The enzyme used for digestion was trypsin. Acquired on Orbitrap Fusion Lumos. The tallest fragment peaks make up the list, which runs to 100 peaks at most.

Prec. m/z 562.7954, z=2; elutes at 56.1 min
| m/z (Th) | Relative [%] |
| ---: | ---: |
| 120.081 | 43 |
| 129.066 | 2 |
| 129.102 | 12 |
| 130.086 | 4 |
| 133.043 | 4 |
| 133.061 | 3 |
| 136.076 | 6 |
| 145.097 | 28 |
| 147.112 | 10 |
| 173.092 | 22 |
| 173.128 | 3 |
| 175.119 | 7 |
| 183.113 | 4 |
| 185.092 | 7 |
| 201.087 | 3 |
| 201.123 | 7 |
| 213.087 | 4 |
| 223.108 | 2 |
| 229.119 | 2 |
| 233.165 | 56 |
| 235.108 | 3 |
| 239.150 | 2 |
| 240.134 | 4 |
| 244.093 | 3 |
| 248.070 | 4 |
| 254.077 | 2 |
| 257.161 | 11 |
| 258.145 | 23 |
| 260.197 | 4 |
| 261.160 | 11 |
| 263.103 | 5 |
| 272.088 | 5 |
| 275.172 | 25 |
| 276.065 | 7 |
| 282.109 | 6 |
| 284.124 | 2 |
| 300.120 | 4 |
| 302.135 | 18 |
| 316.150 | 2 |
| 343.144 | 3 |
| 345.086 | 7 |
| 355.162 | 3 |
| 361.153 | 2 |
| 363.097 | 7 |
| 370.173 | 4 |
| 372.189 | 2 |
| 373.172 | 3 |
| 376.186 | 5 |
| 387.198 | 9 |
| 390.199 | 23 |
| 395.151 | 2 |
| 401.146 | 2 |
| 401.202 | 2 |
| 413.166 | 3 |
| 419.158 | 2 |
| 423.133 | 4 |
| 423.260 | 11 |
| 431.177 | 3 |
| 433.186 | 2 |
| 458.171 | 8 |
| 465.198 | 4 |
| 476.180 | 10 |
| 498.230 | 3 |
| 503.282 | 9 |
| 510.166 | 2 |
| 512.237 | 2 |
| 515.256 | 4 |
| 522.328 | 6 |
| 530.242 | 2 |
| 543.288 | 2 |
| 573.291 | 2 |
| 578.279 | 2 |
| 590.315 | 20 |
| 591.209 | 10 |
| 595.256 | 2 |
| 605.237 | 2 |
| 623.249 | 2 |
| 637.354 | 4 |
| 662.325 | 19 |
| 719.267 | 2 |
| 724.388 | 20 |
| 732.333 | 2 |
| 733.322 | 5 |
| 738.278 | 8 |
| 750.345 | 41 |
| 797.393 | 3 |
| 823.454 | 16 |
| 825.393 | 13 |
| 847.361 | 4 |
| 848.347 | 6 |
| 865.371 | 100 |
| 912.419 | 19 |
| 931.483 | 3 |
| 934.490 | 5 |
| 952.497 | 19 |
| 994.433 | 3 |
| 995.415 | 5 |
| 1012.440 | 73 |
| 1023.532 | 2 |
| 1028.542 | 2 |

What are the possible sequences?
TAEVSDVYLK (0.99)

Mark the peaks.
129.102: y1-H2O; 130.086: y1-NH3; 136.076: immonium Y; 145.097: a2; 147.112: y1; 173.092: b2; 260.197: y2; 284.124: b3-H2O; 302.135: b3; 401.202: b4; 423.260: y3; 522.328: y4; 637.354: y5; 724.388: y6; 823.454: y7; 934.490: y8-H2O; 952.497: y8; 1023.532: y9
Probably mixed in: IFDC[+57.0215]SLDQK (2+, m/z 563.27): 261.160: b2; 275.172: y2; 376.186: b3; 390.199: y3; 503.282: y4; 590.315: y5; 623.249: b5; 750.345: y6; 865.371: y7; 1012.440: y8